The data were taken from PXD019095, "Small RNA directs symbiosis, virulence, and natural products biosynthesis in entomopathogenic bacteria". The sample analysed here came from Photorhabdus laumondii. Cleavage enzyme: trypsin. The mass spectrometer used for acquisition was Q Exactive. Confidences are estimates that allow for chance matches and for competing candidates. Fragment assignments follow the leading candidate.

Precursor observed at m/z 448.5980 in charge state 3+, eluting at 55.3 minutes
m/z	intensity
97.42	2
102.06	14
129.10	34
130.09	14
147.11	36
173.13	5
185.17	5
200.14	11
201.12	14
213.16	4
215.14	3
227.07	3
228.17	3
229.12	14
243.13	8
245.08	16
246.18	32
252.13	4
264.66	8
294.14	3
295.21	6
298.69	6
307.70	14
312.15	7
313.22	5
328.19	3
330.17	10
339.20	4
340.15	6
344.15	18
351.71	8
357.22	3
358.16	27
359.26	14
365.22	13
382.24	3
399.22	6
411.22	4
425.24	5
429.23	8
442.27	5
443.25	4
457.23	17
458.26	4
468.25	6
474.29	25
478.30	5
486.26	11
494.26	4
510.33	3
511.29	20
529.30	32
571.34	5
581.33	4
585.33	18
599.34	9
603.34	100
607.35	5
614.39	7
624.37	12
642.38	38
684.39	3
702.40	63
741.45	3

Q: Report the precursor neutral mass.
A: It is 1342.772 Da, since (m/z − 1.00728) × 3 gives that value.

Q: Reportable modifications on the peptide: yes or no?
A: Nope.

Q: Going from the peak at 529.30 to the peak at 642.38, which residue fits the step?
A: Taking the difference yields 113.08, in agreement with leucine or isoleucine (L/I), residue mass 113.08.

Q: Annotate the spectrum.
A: 147.11 -> y1; 246.18 -> y2; 359.26 -> y3; 474.29 -> y4; 603.34 -> y5; 702.40 -> y6; 351.71 -> y6++; 200.14 -> b2; 313.22 -> b3; 442.27 -> b4; 529.30 -> b5; 642.38 -> b6; 741.45 -> b7; 599.34 -> b11++; 129.10 -> y1-H2O; 130.09 -> y1-NH3; 228.17 -> y2-H2O; 585.33 -> y5-H2O; 684.39 -> y6-H2O; 443.25 -> y8-NH3++; 295.21 -> b3-H2O; 425.24 -> b4-NH3; 511.29 -> b5-H2O; 624.37 -> b6-H2O; 614.39 -> a6; 173.13 -> int(SL-CO); 185.17 -> int(LV-CO); 201.12 -> int(SL); 213.16 -> int(LV); 215.14 -> int(LE-CO); 227.07 -> int(ED-H2O); 229.12 -> int(VE); 243.13 -> int(LE); 245.08 -> int(ED); 312.15 -> int(LES-H2O); 328.19 -> int(DLV); 330.17 -> int(LES); 340.15 -> int(EDL-H2O); 344.15 -> int(VED); 358.16 -> int(EDL); 429.23 -> int(ESLV); 457.23 -> int(LVED); 458.26 -> int(KLES); 102.06 -> immonium E

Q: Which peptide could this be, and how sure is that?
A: AKLESLVEDLVK [confident, 99%]

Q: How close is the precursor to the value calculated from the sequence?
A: Error +1.0 ppm vs. calculated m/z 448.5975.